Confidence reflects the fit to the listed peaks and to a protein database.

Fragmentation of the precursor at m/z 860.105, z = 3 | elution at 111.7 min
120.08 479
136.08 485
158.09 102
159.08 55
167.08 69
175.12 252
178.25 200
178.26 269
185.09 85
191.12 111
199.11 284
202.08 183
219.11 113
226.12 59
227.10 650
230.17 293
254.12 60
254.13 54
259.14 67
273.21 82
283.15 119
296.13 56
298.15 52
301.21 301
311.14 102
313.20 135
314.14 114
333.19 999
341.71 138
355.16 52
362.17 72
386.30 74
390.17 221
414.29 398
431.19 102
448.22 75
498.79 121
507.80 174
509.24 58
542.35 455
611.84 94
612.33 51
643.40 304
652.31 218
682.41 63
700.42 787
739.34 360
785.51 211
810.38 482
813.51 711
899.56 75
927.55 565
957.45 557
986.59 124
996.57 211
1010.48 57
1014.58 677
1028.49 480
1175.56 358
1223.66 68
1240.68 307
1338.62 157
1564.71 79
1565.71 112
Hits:
  [+229.1629]-AIQTGLNSPEYFAFASGFDGTR	very high
Theoretical neutral mass: 2577.2703 Da
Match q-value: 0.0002
Order not shown by the fragments: P9-E10, G17-F18, G20-T21
Ions assigned: 120.08 = imm(F), 136.08 = imm(Y), 158.09 = y1-NH3, 159.08 = TG internal, 167.08 = SP-H2O internal, 175.12 = y1, 185.09 = SP internal, 191.12 = FA-CO internal, 199.11 = PE-CO internal, 202.08 = NS internal, 219.11 = FA internal, 227.10 = PE internal, 230.17 = whole tag, 259.14 = y2-NH3, 273.21 = a1, 283.15 = YF-CO internal, 296.13 = SPE-H2O internal, 301.21 = b1, 311.14 = YF internal, 314.14 = SPE internal, 333.19 = y3, 386.30 = a2, 390.17 = PEY internal, 414.29 = b2, 431.19 = y4-NH3, 448.22 = y4, 542.35 = b3, 643.40 = b4, 652.31 = y6, 682.41 = b5-H2O, 700.42 = b5, 739.34 = y7, 785.51 = a6, 810.38 = y8, 813.51 = b6, 899.56 = a7, 927.55 = b7, 957.45 = y9, 986.59 = a8, 996.57 = b8-H2O, 1010.48 = y10-H2O, 1014.58 = b8, 1028.49 = y10, 1175.56 = y11, 1223.66 = b10-NH3, 1240.68 = b10, 1338.62 = y12, 1564.71 = y14, 1565.71 = y14 13C

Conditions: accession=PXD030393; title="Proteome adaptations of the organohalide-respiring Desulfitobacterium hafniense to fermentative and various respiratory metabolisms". In terms of species, the sample is from Desulfitobacterium hafniense DCB-2. Experimental condition: strain: DCB-2; material: cells; extract: OFF-Gel peptide fraction; fraction: 01. Proteins were cut into peptides with trypsin. Spectra from Orbitrap Fusion Lumos, fragmentation method HCD.